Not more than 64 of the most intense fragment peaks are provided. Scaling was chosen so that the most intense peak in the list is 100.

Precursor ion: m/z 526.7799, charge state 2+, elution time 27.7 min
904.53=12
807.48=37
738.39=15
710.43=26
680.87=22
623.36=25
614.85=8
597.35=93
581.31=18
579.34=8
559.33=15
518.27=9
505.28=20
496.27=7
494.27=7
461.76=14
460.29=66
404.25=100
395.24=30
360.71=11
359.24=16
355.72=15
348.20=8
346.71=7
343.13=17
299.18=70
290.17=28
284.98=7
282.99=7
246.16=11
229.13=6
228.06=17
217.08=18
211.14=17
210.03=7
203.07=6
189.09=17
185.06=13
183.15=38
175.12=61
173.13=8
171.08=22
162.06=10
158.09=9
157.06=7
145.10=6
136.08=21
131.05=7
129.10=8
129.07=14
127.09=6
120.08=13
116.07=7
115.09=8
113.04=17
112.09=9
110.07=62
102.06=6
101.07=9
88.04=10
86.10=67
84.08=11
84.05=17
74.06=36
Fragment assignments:
imm. T	74.06
imm. L/I	86.10
imm. D	88.04
imm. H	110.07
imm. R-NH3	112.09
b1	131.05
y1-NH3	158.09
y1	175.12
internal-PL-CO	183.15
internal-PL	211.14
b2-H2O	228.06
y2-NH3	229.13
y2	246.16
y5-H2O 2+	290.17
y5 2+	299.18
b3	343.13
y6-H2O 2+	346.71
internal-PLH	348.20
y6 2+	355.72
y3	359.24
y7-H2O 2+	395.24
y7 2+	404.25
y4	460.29
y8 2+	461.76
prec-NH3 2+	518.27
y5-H2O	579.34
y5	597.35
y6	710.43
y7	807.48
Sequence: [+43.0058]-SDPLHTIAR (prob. 0.90)
Modifications: carbamylation on the N-terminus
Molecular formula: C44H73N15O15
Mass error: +4.0 ppm
Intensity explained: 68%
Cleavages seen: 8 of 8
Organism: Candidatus Nitrospira
Observed mass: 1051.545 Da

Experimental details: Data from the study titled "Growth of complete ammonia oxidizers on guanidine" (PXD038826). The sample was prepared from Candidatus Nitrospira inopinata. The digestion used trypsin. The instrument in this experiment was Q Exactive HF; ions were fragmented by HCD.